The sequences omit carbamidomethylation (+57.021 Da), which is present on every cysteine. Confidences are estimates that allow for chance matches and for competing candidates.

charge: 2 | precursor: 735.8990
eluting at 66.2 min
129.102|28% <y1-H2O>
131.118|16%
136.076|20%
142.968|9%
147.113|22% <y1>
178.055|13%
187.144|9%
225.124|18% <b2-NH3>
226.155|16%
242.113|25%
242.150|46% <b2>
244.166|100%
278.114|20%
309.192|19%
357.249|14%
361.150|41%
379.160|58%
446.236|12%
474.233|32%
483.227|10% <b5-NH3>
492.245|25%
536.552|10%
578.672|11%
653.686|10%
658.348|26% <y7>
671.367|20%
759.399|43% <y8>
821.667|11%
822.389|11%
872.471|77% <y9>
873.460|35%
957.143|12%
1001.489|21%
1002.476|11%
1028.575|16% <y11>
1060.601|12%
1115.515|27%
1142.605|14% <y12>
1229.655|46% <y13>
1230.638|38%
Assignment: LQSNGVLTGPAANTK
Posterior probability: 0.99
Formula: C62H107N19O22
Precursor error: -0.2 ppm
Share of listed intensity explained: 35%
Protein: Chromatin structure-remodeling complex subunit RSC9 (RSC9, Q03124)
Location: 42-56
Protein's organism: Saccharomyces cerevisiae

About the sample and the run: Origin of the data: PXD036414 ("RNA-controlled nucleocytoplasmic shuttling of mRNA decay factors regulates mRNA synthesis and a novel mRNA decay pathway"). The sample was prepared from Saccharomyces cerevisiae. Recorded for this sample: treatment: anti-FLAG pull-down (bait Xrn1-FLAG); extract: SDS-PAGE in-gel tryptic digest. Digest: trypsin. Acquired on Q Exactive with HCD.